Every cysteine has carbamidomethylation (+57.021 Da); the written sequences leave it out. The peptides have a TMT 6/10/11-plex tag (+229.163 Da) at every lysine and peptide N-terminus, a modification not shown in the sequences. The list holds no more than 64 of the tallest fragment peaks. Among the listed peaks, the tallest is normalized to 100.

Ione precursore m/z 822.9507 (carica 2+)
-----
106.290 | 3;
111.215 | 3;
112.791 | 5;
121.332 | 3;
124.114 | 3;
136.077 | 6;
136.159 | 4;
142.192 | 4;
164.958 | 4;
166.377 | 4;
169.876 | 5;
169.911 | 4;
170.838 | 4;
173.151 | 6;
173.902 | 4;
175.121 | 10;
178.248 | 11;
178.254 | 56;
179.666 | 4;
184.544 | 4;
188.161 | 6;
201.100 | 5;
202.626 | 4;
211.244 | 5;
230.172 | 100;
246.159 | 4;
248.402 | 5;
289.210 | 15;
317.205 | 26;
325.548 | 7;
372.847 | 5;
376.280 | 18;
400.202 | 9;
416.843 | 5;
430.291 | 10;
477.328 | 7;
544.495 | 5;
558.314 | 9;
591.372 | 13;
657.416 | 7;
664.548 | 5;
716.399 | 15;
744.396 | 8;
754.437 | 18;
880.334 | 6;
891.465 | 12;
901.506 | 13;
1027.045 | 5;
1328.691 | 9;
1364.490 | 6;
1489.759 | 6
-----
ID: SPSGWFYNTK, 99%
Chemical formula: C72[13C]8H115N15[15N]2O20
Monoisotopic mass: 1643.8713 Da
Error: +9.4 ppm
Matched intensity: 53%
Backbone bonds with an ion: 7 of 9
Residues whose order the peaks leave open: P2-G4
Peak identities:
m/z 136.08: immonium Y
m/z 230.17: intact tag
m/z 289.21: a1+
m/z 317.21: b1+
m/z 376.28: y1+
m/z 477.33: y2+
m/z 558.31: b4+
m/z 591.37: y3+
m/z 716.40: a5+
m/z 744.40: b5+
m/z 754.44: y4+
m/z 891.47: b6+
m/z 901.51: y5+
m/z 1328.69: y9+

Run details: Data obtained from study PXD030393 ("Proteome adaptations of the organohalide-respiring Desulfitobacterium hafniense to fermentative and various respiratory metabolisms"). The specimen is from Desulfitobacterium hafniense DCB-2. Digestion protease: trypsin. Setup: Orbitrap Fusion Lumos, HCD.